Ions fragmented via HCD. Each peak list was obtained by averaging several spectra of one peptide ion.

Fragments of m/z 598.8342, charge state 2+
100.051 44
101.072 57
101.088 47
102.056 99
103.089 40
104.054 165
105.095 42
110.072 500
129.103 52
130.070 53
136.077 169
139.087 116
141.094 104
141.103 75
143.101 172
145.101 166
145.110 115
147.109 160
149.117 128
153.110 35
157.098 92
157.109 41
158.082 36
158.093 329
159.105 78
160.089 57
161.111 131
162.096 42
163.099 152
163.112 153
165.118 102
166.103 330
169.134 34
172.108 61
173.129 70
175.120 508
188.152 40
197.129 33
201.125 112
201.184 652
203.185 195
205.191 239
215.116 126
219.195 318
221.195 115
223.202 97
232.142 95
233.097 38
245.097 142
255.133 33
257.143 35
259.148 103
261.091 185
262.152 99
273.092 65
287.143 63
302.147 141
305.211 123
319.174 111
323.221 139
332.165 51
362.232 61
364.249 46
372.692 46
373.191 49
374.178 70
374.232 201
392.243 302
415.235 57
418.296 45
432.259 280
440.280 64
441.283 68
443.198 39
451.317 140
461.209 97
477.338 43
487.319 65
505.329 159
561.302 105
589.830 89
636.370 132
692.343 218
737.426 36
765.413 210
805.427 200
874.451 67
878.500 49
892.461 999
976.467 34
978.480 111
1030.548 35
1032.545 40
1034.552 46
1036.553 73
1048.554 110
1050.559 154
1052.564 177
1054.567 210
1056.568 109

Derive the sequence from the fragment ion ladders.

At charge 2+, a precursor m/z of 598.8342 gives a neutral mass of 1195.654 Da.

y-ion ladder, read starting at the C-terminus, from H2O plus a proton (19.018):
y1 175.120: +156.102 = R
y2 232.142: +57.022 = G
y3 319.174: +87.032 = S
y4 432.259: +113.085 = L/I
y5 561.302: +129.043 = E
y6 692.343: +131.041 = M
y7 805.427: +113.084 = L/I
End of the y ladder to MH+: 391.23 = S with the terminal +304.21

b series, N-terminal end first, starting from the mass of a proton (1.007):
b1 392.243: +391.236 = S with the terminal +304.21
b2 505.329: +113.086 = L/I
b3 636.370: +131.041 = M
b4 765.413: +129.043 = E
b5 878.500: +113.087 = L/I
What is left from the last b ion to MH+ less water: 300.15 = residues left unassigned

Result: (+304.21)-SIMELSGR, 1195.654 Da (calculated). The masses do not tell L from I, so that choice is not read from the ladders.

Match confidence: very strong
Annotated peaks: 175.120 [y1] | 158.093 [y1-NH3] | 392.243 [b1] | 432.259 [y4] | 692.343 [y6] | 765.413 [b4] | 805.427 [y7] | 104.054 [imm M] | 505.329 [b2] | 302.147 [y3-NH3] | 636.370 [b3] | 215.116 [y2-NH3] | 305.211 [intact tag] | 319.174 [y3] | 561.302 [y5] | 102.056 [imm E] | 461.209 [internal-MELS] | 232.142 [y2] | 589.830 [precursor-H2O(2+)] | 374.178 [internal-IME] | 487.319 [b2-H2O] | 415.235 [y4-NH3] | 878.500 [b5] | 364.249 [a1] | 477.338 [a2] | 157.109 [y1-H2O] | 737.426 [a4]